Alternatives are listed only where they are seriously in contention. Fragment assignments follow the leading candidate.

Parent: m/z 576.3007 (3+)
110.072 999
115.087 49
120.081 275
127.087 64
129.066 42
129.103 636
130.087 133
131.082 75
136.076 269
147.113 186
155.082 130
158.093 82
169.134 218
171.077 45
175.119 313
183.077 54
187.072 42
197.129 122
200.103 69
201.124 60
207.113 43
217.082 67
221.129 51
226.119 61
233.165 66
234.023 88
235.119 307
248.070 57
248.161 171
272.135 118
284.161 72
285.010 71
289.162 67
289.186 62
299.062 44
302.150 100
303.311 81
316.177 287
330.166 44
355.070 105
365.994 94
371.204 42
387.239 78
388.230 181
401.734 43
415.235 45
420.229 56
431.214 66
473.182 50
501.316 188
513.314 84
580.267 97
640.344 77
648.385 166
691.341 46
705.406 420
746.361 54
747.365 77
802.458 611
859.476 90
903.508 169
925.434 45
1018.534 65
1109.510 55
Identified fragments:
mz,ion
175.12,y1
289.16,y2
388.23,y3
501.32,y4
648.39,y5
705.41,y6
802.46,y7
401.73,y7(2+)
903.51,y8
1018.53,y9
235.12,b2
158.09,y1-NH3
272.14,y2-NH3
371.20,y3-NH3
316.18,b3-H2O
691.34,b6-H2O
127.09,internal-PG-CO
155.08,internal-PG
169.13,internal-PV-CO
197.13,internal-PV
217.08,internal-DT
248.07,internal-SC(cam)
284.16,internal-PVS
302.15,internal-PGF
415.24,internal-PGFI
110.07,H immonium
120.08,F immonium
Putative IDs:
* HPVSC(cam)KDTPGFIVNR (confidence 0.90)
Elemental formula: C75H119N23O22S; Share of listed intensity explained: 60%; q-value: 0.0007; Source protein: Hydroxyacyl-coenzyme A dehydrogenase, mitochondrial (Hadh, Q61425); Location: 207-221; Neutral mass: 1725.880 Da

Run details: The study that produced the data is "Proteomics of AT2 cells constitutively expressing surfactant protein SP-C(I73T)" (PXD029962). Organism of origin: Mus musculus. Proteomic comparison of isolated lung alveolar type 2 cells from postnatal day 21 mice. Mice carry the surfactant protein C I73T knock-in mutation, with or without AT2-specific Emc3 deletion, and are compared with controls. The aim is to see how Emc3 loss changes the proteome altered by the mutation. Protein cleavage by trypsin. Fragmentation by HCD; spectra measured on Q Exactive HF.